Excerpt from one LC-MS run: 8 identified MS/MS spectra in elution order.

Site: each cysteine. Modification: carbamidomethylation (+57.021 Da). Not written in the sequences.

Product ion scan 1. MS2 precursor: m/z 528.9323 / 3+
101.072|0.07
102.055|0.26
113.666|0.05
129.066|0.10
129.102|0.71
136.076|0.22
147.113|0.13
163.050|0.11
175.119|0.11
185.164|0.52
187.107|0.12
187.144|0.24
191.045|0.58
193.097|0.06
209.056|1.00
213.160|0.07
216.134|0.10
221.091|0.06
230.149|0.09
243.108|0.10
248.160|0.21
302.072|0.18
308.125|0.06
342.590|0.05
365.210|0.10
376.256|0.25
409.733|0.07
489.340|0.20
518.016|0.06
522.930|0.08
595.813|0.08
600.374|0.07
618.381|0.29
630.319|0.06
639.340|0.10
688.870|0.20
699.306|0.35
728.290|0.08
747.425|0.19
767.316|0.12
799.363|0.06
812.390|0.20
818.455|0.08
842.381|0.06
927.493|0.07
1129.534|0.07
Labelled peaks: 147.113 [y1 +K], 248.160 [y2 +T], 376.256 [y3 +K], 489.340 [y4 +I], 618.381 [y5 +E], 747.425 [y6 +E], 818.455 [y7 +A], 409.733 [y7++], 595.813 [y10++ +KDE], 639.340 [y11++ +S], 688.870 [y12++ +V], 209.056 [b2 +E[Cation:Na]G], 308.125 [b3 +V], 767.316 [b7], 129.102 [y1-H2O], 230.149 [y2-H2O], 600.374 [y5-H2O], 365.210 [y6-H2O++], 630.319 [y11-H2O++], 191.045 [b2-H2O], 522.930 [parent-H2O+++], 187.107 [int VS], 216.134 [int SK], 102.055 [imm. E]
Rank 1: EGVSKDEAEEIKTK and a sodium ion in place of a proton (+21.982 Da), position not fixed by the fragments (strong)
Precursor neutral mass: 1583.775 Da

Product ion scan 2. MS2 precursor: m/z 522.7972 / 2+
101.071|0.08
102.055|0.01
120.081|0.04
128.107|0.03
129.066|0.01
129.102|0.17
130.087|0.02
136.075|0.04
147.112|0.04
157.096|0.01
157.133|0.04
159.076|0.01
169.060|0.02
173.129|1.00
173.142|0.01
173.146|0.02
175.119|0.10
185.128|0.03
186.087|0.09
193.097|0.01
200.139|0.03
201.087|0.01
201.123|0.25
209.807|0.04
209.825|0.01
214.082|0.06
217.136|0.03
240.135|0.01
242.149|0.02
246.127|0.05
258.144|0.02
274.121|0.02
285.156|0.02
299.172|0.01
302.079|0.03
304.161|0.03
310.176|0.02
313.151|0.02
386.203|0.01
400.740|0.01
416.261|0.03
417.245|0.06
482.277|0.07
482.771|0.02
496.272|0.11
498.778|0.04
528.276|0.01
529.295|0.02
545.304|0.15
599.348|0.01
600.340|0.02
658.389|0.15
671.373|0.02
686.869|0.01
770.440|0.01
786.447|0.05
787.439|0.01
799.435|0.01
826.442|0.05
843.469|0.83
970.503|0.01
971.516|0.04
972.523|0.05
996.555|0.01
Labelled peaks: 175.119 [y1 +R], 304.161 [y2 +E], 417.245 [y3 +L], 545.304 [y4 +Q], 658.389 [y5 +I], 786.447 [y6 +Q], 843.469 [y7 +G], 201.123 [b2 +TV], 258.144 [b3 +G], 386.203 [b4 +Q], 528.276 [y4-NH3], 826.442 [y7-NH3], 240.135 [b3-H2O], 173.129 [a2], 129.102 [int VG-CO], 157.096 [int VG], 186.087 [int GQ], 242.149 [int QI], 285.156 [int VGQ], 299.172 [int GQI], 101.071 [imm. Q], 102.055 [imm. E]
Rank 1: TVGQIQLER with an M+1 precursor (very strong)
Precursor neutral mass: 1043.580 Da (M+1 peak); Order not fixed by the main ion series: T1-V2

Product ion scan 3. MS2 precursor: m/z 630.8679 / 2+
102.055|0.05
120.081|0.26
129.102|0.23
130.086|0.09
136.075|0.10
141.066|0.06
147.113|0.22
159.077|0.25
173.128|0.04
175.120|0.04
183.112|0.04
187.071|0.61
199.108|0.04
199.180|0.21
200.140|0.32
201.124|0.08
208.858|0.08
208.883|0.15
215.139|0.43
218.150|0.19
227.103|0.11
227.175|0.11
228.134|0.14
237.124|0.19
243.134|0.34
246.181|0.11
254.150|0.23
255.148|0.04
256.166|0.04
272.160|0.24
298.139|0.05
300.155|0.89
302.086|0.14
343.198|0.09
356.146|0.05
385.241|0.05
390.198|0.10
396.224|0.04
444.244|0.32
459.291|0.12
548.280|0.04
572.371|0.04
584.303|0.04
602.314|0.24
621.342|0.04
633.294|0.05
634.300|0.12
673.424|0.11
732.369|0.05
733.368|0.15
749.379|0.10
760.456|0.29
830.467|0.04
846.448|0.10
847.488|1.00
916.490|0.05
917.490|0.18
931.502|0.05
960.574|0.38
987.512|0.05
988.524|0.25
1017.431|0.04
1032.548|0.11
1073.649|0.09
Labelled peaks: 147.113 [y1 +K], 246.181 [y2 +V], 459.291 [y4 +NV], 572.371 [y5 +I], 673.424 [y6 +T], 760.456 [y7 +S], 847.488 [y8 +S], 960.574 [y9 +L], 1073.649 [y10 +L], 187.071 [b2 +GE], 300.155 [b3 +L], 129.102 [y1-H2O], 130.086 [y1-NH3], 830.467 [y8-NH3], 159.077 [a2], 272.160 [a3], 173.128 [int LS-CO], 183.112 [int LS-H2O], 199.180 [int LL-CO], 200.140 [int IN-CO], 201.124 [int LS], 215.139 [int TI], 227.175 [int LL], 228.134 [int IN], 243.134 [int EL], 102.055 [imm. E]
Rank 1: GELLSSTINVVK with an M+1 precursor (very strong)
Precursor neutral mass: 1259.721 Da (M+1 peak); Order not fixed by the main ion series: G1-E2, N9-V10

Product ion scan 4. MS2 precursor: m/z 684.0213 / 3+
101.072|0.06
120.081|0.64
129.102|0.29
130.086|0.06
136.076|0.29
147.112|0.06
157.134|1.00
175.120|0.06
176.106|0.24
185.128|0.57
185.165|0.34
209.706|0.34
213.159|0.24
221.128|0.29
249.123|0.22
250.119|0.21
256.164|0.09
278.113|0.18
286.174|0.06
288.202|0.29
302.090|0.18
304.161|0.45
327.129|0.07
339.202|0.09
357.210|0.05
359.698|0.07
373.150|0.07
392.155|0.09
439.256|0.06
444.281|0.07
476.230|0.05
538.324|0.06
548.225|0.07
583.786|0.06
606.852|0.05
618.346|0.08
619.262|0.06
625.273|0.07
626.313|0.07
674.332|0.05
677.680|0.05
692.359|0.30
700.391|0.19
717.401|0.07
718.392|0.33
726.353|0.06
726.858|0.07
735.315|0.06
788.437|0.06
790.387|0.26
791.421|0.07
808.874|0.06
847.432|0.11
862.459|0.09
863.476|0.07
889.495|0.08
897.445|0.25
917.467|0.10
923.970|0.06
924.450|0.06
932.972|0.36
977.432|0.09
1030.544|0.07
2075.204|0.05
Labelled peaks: 175.120 [y1 +R], 304.161 [y2 +E], 548.225 [y4 +ED], 619.262 [y5 +A], 917.467 [y8 +GKL], 1030.544 [y9 +L], 726.353 [y12++ +EYE], 790.387 [y13++ +Q], 897.445 [y15++ +TL], 932.972 [y16++ +A], 185.128 [b2 +AL], 256.164 [b3 +A], 357.210 [b4 +T], 923.970 [y16-H2O++], 924.450 [y16-NH3++], 339.202 [b4-H2O], 157.134 [a2], 677.680 [parent-H2O+++], 286.174 [int LAT], 101.072 [imm. Q], 136.076 [imm. Y], 726.858 [y12++ 13C]
Rank 1: ALATLQEYELGKLAEDER with an M+1 precursor (very strong)
Precursor neutral mass: 2049.042 Da (M+1 peak); Order not fixed by the main ion series: A1-L2, E7-E9, G11-L13, E15-D16

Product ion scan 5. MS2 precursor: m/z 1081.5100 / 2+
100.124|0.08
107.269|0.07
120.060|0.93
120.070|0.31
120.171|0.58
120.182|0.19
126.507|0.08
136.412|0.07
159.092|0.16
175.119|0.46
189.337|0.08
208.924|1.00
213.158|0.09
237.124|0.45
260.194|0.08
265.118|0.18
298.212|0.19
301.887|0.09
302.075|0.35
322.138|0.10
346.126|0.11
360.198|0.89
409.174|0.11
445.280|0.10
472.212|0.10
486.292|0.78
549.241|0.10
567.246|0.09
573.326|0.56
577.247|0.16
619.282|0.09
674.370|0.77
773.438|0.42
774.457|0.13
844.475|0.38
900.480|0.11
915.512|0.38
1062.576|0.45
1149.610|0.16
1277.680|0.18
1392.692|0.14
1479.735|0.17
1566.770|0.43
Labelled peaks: 260.194 [y2 +LK], 486.292 [y4 +PE], 573.326 [y5 +S], 674.370 [y6 +T], 773.438 [y7 +V], 844.475 [y8 +A], 915.512 [y9 +A], 1062.576 [y10 +F], 1149.610 [y11 +S], 1277.680 [y12 +Q], 1392.692 [y13 +D], 1479.735 [y14 +S], 1566.770 [y15 +S], 265.118 [b2 +TY], 322.138 [b3 +G], 409.174 [b4 +S], 577.247 [b5-H2O], 237.124 [a2], 159.092 [imm. W]
Rank 1: TYGSWSSDQSFAAVTSPELK with an M+1 precursor (very strong)
Precursor neutral mass: 2161.005 Da (M+1 peak); Order not fixed by the main ion series: T1-Y2, P17-E18, L19-K20

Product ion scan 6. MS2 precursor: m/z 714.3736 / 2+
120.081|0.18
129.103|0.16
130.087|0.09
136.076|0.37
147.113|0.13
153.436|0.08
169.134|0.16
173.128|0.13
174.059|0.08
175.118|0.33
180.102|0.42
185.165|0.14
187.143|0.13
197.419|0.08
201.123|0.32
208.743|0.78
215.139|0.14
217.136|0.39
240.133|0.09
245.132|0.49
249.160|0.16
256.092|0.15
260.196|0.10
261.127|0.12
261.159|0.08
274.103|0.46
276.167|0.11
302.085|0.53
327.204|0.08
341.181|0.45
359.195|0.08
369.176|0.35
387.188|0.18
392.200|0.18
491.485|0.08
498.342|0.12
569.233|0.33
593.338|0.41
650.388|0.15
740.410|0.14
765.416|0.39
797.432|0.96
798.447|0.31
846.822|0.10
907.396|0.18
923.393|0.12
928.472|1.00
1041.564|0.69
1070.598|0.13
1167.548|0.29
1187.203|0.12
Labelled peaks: 147.113 [y1 +K], 260.196 [y2 +L], 650.388 [y6], 765.416 [y7 +N[Deamidated]], 928.472 [y8 +Y], 1041.564 [y9 +L], 274.103 [b3 +ADS], 387.188 [b4 +I], 129.103 [y1-H2O], 130.087 [y1-NH3], 256.092 [b3-H2O], 369.176 [b4-H2O], 359.195 [a4], 136.076 [imm. Y]
Rank 1: ADSILYN[Deamidated]GGYILK (very strong)
Error: -1.2 ppm; Precursor neutral mass: 1426.733 Da; Order not fixed by the main ion series: A1-S3, G8-I11

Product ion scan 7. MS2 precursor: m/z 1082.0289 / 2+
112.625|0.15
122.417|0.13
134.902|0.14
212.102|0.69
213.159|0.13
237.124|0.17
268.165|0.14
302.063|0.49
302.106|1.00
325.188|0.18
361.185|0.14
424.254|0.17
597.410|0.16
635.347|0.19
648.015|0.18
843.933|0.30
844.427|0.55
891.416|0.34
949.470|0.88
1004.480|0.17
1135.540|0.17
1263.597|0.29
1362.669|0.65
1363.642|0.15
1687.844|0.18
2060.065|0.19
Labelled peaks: 361.185 [y3 +ADR], 891.416 [y8], 1135.540 [y10 +MI], 1263.597 [y11 +Q], 1362.669 [y12 +V], 843.933 [y15++ +PQV], 949.470 [y17++ +PN], 237.124 [a2], 325.188 [int PQV], 424.254 [int PQVV], 635.347 [int PNPQVV], 844.427 [y15++ 13C]
Rank 1: TYPNPQVVQMISSQIDADR with an M+1 precursor (strong)
Precursor neutral mass: 2162.043 Da (M+1 peak); Order not fixed by the main ion series: T1-Y2, P3-N4, P5-V7, M10-I11, S12-D16, A17-R19

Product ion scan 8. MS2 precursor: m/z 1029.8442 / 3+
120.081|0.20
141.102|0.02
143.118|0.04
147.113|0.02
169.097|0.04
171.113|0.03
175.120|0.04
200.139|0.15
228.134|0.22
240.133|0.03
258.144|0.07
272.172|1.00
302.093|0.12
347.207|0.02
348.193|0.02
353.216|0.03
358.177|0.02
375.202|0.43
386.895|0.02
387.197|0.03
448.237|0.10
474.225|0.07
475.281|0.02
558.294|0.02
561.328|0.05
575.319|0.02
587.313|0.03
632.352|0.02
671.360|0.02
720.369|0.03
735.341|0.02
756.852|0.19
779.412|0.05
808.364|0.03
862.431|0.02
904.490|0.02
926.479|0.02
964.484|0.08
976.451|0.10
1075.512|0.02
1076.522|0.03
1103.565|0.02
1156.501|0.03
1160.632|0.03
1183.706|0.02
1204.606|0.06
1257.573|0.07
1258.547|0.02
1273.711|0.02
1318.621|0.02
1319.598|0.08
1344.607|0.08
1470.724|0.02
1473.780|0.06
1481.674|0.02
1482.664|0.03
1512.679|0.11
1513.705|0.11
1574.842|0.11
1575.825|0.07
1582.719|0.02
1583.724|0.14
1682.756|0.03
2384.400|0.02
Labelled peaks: 147.113 [y1 +K], 448.237 [y4 +ATE], 561.328 [y5 +L], 632.352 [y6 +A], 926.479 [y8 +M[Oxidation]F], 1156.501 [y10 +DD], 1257.573 [y11 +T], 1344.607 [y12 +S], 1512.679 [y14 +PA], 756.852 [y14++], 171.113 [b2 +GL], 258.144 [b3 +S], 671.360 [b6 +INW], 964.484 [b9 +GVH], 1160.632 [b11 +PV], 1273.711 [b12 +L], 1473.780 [b14 +AE], 1574.842 [b15 +T], 1470.724 [b28++], 240.133 [b3-H2O], 353.216 [b4-H2O], 779.412 [b15-NH3++], 143.118 [a2], 120.081 [imm. F]
Rank 1: GLSINWGVHPVLAETPASTDDM[Oxidation]FALATEK with an M+1 precursor (very strong)
Precursor neutral mass: 3086.511 Da (M+1 peak); Order not fixed by the main ion series: G1-L2, I4-W6, G7-H9, P10-V11, A13-E14, P16-A17, M22-F23, A26-E28

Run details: Cultures TCA-precipitated, acetone washed, urea lysis with glass-bead disruption, DTT reduction, chloroacetamide alkylation, trypsin digestion, C18 desalting; nanoLC C18 120 min gradient on Q Exactive HF, data-dependent HCD, label-free. The sample: organism: Liquorilactobacillus hordei; strain: TMW 1.1822; material: whole culture cells; treatment: none (single culture); time: 10 hour; medium: water kefir medium. Enzyme: trypsin. MS2 spectra: HCD, acquired on Q Exactive HF.